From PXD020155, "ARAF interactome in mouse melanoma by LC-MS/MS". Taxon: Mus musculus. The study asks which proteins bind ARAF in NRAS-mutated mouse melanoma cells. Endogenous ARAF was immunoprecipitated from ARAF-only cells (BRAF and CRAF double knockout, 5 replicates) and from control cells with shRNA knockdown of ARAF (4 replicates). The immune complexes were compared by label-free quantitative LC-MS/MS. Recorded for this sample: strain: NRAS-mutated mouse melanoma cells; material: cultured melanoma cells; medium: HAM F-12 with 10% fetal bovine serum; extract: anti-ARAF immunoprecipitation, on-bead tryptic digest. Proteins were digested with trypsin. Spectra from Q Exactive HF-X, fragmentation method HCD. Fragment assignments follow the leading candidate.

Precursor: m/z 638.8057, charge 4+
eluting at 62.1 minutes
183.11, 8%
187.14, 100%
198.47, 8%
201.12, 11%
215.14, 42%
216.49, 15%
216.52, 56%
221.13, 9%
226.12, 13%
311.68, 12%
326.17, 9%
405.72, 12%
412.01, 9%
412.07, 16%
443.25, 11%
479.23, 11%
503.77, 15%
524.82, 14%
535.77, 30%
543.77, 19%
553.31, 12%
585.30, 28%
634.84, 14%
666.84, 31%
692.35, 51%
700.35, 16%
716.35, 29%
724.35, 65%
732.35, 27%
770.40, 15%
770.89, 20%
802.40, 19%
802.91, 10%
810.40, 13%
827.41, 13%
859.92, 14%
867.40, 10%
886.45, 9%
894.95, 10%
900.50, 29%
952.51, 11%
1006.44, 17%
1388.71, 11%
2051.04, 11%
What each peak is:
311.68,y5 2+
405.72,y7 2+ +GM
479.23,y8 2+ +M(+15.99)
535.77,y9 2+ +I
585.30,y10 2+ +V
666.84,y11 2+ +Y
724.35,y12 2+ +D
802.40,y14 2+ +GV
894.95,y16 2+ +AN
215.14,b2 +TI
443.25,b4 +ID
1006.44,b10
503.77,y9-CH4SO 2+
553.31,y10-CH4SO 2+
634.84,y11-CH4SO 2+
692.35,y12-CH4SO 2+
770.40,y14-CH4SO 2+
700.35,b7-CH4SO
187.14,a2
770.89,y14-CH4SO 2+ M+1
Shortlist:
1. TIIDM(+15.99)SSANGVDYVIM(+15.99)GMPHRGR, probability 0.85
2. TIIDM(+15.99)SSANGVDYVIMGM(+15.99)PHRGR, probability 0.15
Monoisotopic mass: 2551.1981 Da | Backbone bonds with an ion: 12 of 22 | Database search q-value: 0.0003 | From protein: 2-oxoglutarate dehydrogenase complex component E1 (Ogdh, Q60597) | Position in protein: 292-314 | Neutral mass: 2551.194 Da